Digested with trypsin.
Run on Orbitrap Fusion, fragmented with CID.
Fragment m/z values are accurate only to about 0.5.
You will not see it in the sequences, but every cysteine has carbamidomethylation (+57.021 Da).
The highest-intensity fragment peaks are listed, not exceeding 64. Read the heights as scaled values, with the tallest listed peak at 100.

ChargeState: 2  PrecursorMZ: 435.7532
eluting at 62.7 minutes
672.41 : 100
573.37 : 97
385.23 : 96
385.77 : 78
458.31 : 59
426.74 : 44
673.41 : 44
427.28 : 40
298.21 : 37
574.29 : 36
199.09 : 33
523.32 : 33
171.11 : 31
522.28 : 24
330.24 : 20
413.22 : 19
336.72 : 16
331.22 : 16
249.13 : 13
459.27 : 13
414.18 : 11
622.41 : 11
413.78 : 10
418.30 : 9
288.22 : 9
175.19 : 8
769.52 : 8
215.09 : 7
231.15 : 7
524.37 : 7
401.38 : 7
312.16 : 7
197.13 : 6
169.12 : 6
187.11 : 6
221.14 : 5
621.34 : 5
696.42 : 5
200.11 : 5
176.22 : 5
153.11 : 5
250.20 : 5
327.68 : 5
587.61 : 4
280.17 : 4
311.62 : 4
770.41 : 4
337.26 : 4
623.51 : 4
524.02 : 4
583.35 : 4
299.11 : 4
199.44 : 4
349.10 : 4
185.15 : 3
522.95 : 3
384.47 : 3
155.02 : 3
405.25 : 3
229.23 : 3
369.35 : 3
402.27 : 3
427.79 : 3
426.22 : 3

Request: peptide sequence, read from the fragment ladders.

With m/z 435.7532 and charge 2+, the precursor has a neutral mass of 869.492 Da.

The y ladder begins at 19.018 (water plus a proton) and is read from the C-terminus:
y1 175.19: +156.17 = R
y2 288.22: +113.03 = L/I
y3 401.38: +113.16 = L/I
y4 458.31: +56.93 = G
y5 573.37: +115.06 = D
y6 672.41: +99.04 = V
y7 769.52: +97.11 = P
From the last y ion up to MH+: 100.98 = T

We read the b series from the N-terminus, starting from a proton (1.007):
b2 199.09: +198.08 = a gap (could be P + T, or V + V, in either order)
b3 298.21: +99.12 = V
b4 413.22: +115.01 = D
b6 583.35: +170.13 = a gap (could be A + V, or G + L/I, in either order)
b7 696.42: +113.07 = L/I
Delta mass, final b ion to full peptide (MH+ minus water): 156.07 = R

Matched to TPVDGLLR, 869.497 Da calc. Telling L from I takes more than these masses.

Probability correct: 99%
Peak identities:
a2	171.11
y1	175.19
b2	199.09
b3-H2O	280.17
y2	288.22
b3	298.21
y6^2	336.72
y7^2	385.23
y3	401.38
b4	413.22
parent-H2O^2	426.74
y4	458.31
y4 M+1	459.27
y5	573.37
y5 M+1	574.29
b6	583.35
y6	672.41
y6 M+1	673.41
b7	696.42
y7	769.52
y7 M+1	770.41